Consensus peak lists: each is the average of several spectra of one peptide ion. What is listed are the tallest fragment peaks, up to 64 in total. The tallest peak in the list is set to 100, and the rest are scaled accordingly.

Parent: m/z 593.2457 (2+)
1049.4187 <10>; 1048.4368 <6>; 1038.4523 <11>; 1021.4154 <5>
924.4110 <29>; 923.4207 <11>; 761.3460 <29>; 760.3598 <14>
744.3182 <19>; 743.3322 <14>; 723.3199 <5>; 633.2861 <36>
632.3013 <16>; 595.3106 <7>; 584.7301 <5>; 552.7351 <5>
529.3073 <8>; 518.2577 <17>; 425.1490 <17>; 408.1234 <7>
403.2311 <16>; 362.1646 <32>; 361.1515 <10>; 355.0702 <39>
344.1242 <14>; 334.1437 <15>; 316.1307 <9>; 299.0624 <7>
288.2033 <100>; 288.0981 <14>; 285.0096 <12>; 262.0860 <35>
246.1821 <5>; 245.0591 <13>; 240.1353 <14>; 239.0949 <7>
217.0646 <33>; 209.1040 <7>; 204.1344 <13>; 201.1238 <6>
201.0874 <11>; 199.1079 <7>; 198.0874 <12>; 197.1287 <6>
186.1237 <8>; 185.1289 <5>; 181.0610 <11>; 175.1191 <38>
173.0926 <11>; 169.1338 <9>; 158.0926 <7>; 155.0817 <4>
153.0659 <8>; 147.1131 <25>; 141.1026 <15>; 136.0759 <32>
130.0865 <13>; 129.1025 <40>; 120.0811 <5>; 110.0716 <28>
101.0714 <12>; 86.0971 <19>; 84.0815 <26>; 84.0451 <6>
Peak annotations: y1 +R 175.1191, y2 +L 288.2033, y3 +D 403.2311, y4 +D 518.2577, y5 +N[Deamidated] 633.2861, y6 +Q 761.3460, y7 +Y 924.4110, y8 +N 1038.4523, b2 +M[Oxidation]N 262.0860, b3 +Y 425.1490, y1-NH3 158.0926, y6-H2O 743.3322, y6-NH3 744.3182, y8-NH3 1021.4154, b2-CH4SO 198.0874, b2-NH3 245.0591, b3-CH4SO 361.1515, b3-NH3 408.1234, precursor-NH3 2+ 584.7301, Q-NH3 immonium 84.0451, L/I immonium 86.0971, Q immonium 101.0714, Y immonium 136.0759
Best match: M[Oxidation]NYQN[Deamidated]DDLR, 99%
Elemental formula: C47H72N14O20S

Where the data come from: The sample originates from Escherichia coli. Fragmented using HCD.